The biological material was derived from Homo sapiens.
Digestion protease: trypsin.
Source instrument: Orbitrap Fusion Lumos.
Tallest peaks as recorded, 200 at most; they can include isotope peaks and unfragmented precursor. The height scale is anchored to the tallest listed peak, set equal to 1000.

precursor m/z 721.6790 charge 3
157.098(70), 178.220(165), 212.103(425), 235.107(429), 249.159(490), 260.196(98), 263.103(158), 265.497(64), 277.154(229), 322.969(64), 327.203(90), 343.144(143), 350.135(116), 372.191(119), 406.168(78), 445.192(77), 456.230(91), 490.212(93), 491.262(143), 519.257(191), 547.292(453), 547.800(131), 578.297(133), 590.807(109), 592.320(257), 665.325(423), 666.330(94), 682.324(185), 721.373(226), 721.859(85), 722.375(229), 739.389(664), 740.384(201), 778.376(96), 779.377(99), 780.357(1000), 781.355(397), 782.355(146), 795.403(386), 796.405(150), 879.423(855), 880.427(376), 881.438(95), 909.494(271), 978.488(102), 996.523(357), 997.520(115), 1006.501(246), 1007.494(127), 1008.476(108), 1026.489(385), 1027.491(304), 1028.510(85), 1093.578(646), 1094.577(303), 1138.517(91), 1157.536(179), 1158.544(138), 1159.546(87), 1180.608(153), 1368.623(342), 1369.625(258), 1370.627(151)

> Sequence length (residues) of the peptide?
Its length is 19 residues.

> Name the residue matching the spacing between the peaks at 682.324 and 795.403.
The residue mass of leucine or isoleucine (L/I) is 113.084, which matches the gap of 113.079.

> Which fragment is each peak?
260.196 [y2 +LK] | 491.262 [y4 +C[Carbamidomethyl]A] | 578.297 [y5 +S] | 665.325 [y6 +S] | 780.357 [y7 +D] | 879.423 [y8 +V] | 1026.489 [y9 +F] | 1157.536 [y10 +M] | 1368.623 [y12 +PN] | 277.154 [b2 +IY] | 682.324 [b6] | 795.403 [b7 +I] | 1006.501 [b9 +PN] | 1008.476 [y9-H2O] | 778.376 [b7-NH3] | 249.159 [a2] | 212.103 [int PN] | 343.144 [int PNM] | 406.168 [int FGSN] | 456.230 [int IPNM] | 490.212 [int PNMF] | 666.330 [y6 iso1] | 781.355 [y7 iso1] | 782.355 [y7 iso2] | 796.405 [b7 iso1] | 880.427 [y8 iso1] | 881.438 [y8 iso2] | 1027.491 [y9 iso1] | 1158.544 [y10 iso1] | 1159.546 [y10 iso2] | 1369.625 [y12 iso1] | 1370.627 [y12 iso2]

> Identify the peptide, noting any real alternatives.
1. IYFGSNIPNMFVDSSC[Carbamidomethyl]ALK - very strong, 99%

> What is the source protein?
Erlin-1 (ERLIN1, O75477), residues 297 to 315.

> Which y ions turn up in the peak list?
y2, y4, y5, y6, y7, y8, y9, y10 and y12.

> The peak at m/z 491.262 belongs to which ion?
The peak at m/z 491.262 is assigned to y4, which represents the last 4 residues (CALK), charge 1+.